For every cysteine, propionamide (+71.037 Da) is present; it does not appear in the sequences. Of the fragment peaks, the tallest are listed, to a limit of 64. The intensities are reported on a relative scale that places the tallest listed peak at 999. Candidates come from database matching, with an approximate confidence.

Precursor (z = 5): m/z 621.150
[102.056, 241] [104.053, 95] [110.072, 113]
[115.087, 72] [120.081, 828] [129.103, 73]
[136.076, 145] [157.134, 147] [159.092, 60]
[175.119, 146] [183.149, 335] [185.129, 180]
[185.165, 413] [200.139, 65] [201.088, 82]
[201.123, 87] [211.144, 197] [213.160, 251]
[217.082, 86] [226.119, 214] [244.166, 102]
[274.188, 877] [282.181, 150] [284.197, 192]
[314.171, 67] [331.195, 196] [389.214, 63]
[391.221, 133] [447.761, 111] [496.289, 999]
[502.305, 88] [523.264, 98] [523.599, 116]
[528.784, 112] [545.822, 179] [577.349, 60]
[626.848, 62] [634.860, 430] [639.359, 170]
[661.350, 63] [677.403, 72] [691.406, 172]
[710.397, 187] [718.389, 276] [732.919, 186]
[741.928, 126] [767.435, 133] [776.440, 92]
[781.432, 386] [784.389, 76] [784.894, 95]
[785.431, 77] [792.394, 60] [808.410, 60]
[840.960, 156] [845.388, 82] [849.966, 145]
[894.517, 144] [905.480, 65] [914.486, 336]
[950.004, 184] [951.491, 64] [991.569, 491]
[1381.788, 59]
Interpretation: VLALAALHHQVDISTEEALVPLAAHLDVR
Assignment confidence: fair
Not ruled out: VLALAALHHQVDITSEEALVPLAAHLDVR (speculative)
Different peptides fit this precursor.
Measured neutral mass: 3100.714 Da
Identified fragments (first sequence): 496.289 [y9^2], 274.188 [y2], 991.569 [y9], 634.860 [b12^2], 185.165 [a2], 781.432 [y7], 914.486 [b17^2], 183.149 [internal PL-CO], 213.160 [b2], 102.056 [imm(E)], 211.144 [internal PL], 331.195 [y9^3], 284.197 [b3], 710.397 [y6], 950.004 [b18^2], 185.129 [internal LA], 545.822 [y10^2], 691.406 [b13^2], 639.359 [y5], 840.960 [b16-H2O^2], 282.181 [internal PLA], 157.134 [internal LA-CO], 175.119 [y1], 849.966 [b16^2], 894.517 [y8], 391.221 [y7^2], 110.072 [imm(H)], 447.761 [y8^2], 776.440 [b15-H2O^2], 201.123 [internal IS], 201.088 [internal EA], 314.171 [internal EAL], 905.480 [b17-H2O^2], 389.214 [y3], 577.349 [b11^2], 1381.788 [b13]

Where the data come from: Proteolysis: trypsin. The instrument in this experiment was Q Exactive.